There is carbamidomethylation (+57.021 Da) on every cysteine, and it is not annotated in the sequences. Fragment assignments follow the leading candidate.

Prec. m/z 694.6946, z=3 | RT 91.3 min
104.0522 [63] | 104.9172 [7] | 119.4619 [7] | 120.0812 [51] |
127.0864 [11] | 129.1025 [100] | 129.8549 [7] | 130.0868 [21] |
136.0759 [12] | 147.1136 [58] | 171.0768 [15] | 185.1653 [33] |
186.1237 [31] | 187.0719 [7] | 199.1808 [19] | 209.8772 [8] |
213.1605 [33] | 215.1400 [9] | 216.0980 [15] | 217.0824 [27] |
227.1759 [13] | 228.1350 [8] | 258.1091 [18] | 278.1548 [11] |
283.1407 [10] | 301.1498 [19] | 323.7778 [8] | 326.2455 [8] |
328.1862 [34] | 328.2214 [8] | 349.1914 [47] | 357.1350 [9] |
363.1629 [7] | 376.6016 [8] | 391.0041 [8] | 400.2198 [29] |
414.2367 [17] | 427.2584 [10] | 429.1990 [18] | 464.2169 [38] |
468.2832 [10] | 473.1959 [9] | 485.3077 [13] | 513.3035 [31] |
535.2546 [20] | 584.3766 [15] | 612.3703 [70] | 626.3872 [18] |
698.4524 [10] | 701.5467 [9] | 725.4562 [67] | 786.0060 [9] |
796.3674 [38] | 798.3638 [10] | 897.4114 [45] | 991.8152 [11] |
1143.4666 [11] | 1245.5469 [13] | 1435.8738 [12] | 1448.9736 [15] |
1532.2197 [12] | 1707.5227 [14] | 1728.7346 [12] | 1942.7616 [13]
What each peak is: y1+ +K = 147.11; y2+ +M = 278.15; y3+ +A = 349.19; y4+ +D = 464.22; y5+ +A = 535.25; y7+ +NF = 796.37; y8+ +T = 897.41; y10+ +DM = 1143.47; b2+ +GK = 186.12; b3+ +D = 301.15; b4+ +V = 400.22; b5+ +L = 513.30; b6+ +V = 612.37; b7+ +L = 725.46; y1-H2O+ = 129.10; y1-NH3+ = 130.09; b3-H2O+ = 283.14; a5+ = 485.31; a6+ = 584.38; internal VL-CO = 185.17; internal AD = 187.07; internal LL-CO = 199.18; internal VL = 213.16; internal LT = 215.14; internal TN = 216.10; internal TD = 217.08; internal LL = 227.18; internal ADA = 258.11; internal LVL = 326.25; internal DVL = 328.19; internal LLT = 328.22; internal DVLV = 427.26; imm. M = 104.05; imm. F = 120.08
Suggested sequence: GKDVLVLLTDMTNFADAMK
Assignment confidence: confident
Could also be: none found
Theoretical neutral mass: 2081.0537 Da
Source protein: V-type ATP synthase beta chain (atpB, A0AA87NU40)
Protein positions: 229-247
Neutral mass: 2081.062 Da
Residues whose order the peaks leave open: G1-K2, L8-T9, D10-M11, N13-F14

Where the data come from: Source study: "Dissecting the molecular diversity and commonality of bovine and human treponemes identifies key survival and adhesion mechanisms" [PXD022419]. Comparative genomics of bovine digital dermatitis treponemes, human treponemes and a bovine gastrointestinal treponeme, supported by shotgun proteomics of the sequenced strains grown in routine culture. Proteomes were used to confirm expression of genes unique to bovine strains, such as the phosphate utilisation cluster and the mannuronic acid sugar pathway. Sample conditions: material: cell pellet. Enzyme used for proteolysis: trypsin. The instrument was Q Exactive.